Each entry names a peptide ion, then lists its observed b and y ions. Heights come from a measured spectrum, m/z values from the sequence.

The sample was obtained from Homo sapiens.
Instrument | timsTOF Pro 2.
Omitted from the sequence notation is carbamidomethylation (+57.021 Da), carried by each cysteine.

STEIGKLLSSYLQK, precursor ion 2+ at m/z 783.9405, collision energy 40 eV
275.171  207 y2
318.130  500 b3
388.255  172 y3
616.330  604 b6
638.351  828 y5
725.383  689 y6
729.414  689 b7
838.467  448 y7
842.498  655 b8
951.551  448 y8
1136.667  759 y10
1179.626  1000 b11
1249.751  379 y11

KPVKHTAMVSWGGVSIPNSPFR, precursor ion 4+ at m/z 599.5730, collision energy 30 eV
325.223  817 b3
359.188  683 y6 2+
447.255  433 b8 2+
496.789  471 b9 2+
506.272  452 y4
540.305  606 b10 2+
620.315  567 y5
661.856  490 b12 2+
690.366  664 b13 2+
691.425  279 b6
717.368  1000 y6
739.900  231 b14 2+
830.452  106 y7
917.484  269 y8
1079.603  231 b10

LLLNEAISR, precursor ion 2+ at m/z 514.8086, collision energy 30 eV
262.151  214 y2
375.235  198 y3
446.272  762 y4
575.315  317 y5
583.345  190 b5
689.358  532 y6
802.442  1000 y7
915.526  286 y8

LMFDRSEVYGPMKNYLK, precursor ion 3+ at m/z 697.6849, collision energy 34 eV
260.197  1000 y2
447.249  731 y7 2+
475.760  806 y8 2+
537.303  149 y4
557.292  164 y9 2+
599.782  955 b10 2+
606.826  149 y10 2+
663.328  925 b5
665.398  299 y5
750.360  970 b6
796.439  478 y6
834.897  866 b14 2+
879.403  612 b7
893.491  672 y7
916.429  896 b15 2+
923.961  164 y15 2+
950.513  328 y8
978.471  761 b8
989.482  746 y16 2+
1113.576  358 y9
1141.535  373 b9
1198.556  836 b10

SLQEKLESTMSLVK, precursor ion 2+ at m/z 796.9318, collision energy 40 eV
329.182  1000 b3
359.265  623 y3
446.297  768 y4
458.225  536 b4
678.385  536 y6
699.404  145 b6
765.417  971 y7
828.446  551 b7
894.460  667 y8
915.478  898 b8
1007.544  971 y9
1135.639  681 y10
1234.598  594 b11
1264.682  145 y11
1347.682  217 b12

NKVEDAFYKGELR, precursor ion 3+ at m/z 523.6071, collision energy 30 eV
243.145  123 b2
288.203  420 y2
342.214  205 b3
383.216  272 y6 2+
417.246  77 y3
456.751  344 y7 2+
471.256  210 b4
474.267  333 y4
492.269  302 y8 2+
549.783  210 y9 2+
586.283  51 b5
602.362  1000 y5
614.304  210 y10 2+
641.309  138 b11 2+
657.320  246 b6
663.838  108 y11 2+
765.425  390 y6
912.494  103 y7
1098.558  56 y9
1227.600  51 y10

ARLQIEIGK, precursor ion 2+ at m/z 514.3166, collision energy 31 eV
204.134  47 y2
317.218  225 y3
341.230  96 b3
446.261  159 y4
469.288  478 b4
559.345  21 y5
582.372  316 b5
687.404  25 y6
711.415  1000 b6
800.488  76 y7
824.499  47 b7
881.520  166 b8

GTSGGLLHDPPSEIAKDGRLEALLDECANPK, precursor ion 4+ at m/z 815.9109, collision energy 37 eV
295.142  347 y5 2+
429.246  153 y4
530.261  139 y9 2+
589.276  319 y5
624.796  736 b13 2+
718.319  319 y6
793.404  722 y14 2+
833.346  639 y7
838.405  681 b9
838.418  486 b17 2+
850.917  292 y15 2+
914.965  347 y16 2+
935.458  347 b10
946.430  139 y8
950.483  292 y17 2+
1007.025  1000 y18 2+
1059.514  375 y9
1119.543  583 b12
1158.103  611 b23 2+
1212.115  361 y22 2+
1248.585  375 b13
1269.629  750 y23 2+

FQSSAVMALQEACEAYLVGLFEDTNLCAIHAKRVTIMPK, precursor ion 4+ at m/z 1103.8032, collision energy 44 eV
363.166  366 b3
375.206  648 y3
450.198  155 b4
521.235  380 b5
590.853  338 y10 2+
620.304  676 b6
751.344  423 b7
762.929  352 y13 2+
822.381  296 b8
876.492  352 y15 2+
935.466  310 b9
972.602  451 y8
984.530  282 y17 2+
1049.051  676 y18 2+
1063.524  141 b10
1122.585  437 y19 2+
1179.127  817 y20 2+
1192.567  394 b11
1207.638  310 y21 2+
1257.172  1000 y22 2+
1313.714  141 y23 2+
1430.764  155 y25 2+

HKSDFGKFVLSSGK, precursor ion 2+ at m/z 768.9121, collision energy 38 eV
266.161  321 b2
291.166  229 y3
353.193  587 b3
378.198  1000 y4
468.220  193 b4
491.282  330 y5
590.351  211 y6
615.289  92 b5
737.419  239 y7
800.405  101 b7
1046.542  211 b9
1069.604  202 y10
1159.626  459 b10
1184.631  220 y11
1246.658  92 b11
1271.663  661 y12
1399.758  119 y13

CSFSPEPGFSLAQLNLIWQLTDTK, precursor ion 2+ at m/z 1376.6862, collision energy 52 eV
464.235  1000 y4
577.319  729 y5
705.378  373 y6
708.266  508 b6
1004.541  712 y8
1280.562  169 b12

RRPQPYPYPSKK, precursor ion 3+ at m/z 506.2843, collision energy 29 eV
275.208  306 y2
318.190  647 b5 2+
399.722  435 b6 2+
410.262  118 b3
448.248  647 b7 2+
459.293  1000 y4
529.780  529 b8 2+
538.321  235 b4
578.307  659 b9 2+
621.823  435 b10 2+
622.356  129 y5
685.870  953 b11 2+
719.409  294 y6

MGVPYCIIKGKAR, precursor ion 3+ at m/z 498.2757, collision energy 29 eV
189.069  1000 b2
288.138  271 b3
431.272  543 y4
473.287  481 y8 2+
554.818  444 y9 2+
559.367  531 y5
603.345  642 y10 2+
672.452  753 y6
785.536  271 y7
945.566  1000 y8
1108.630  309 y9
1205.682  296 y10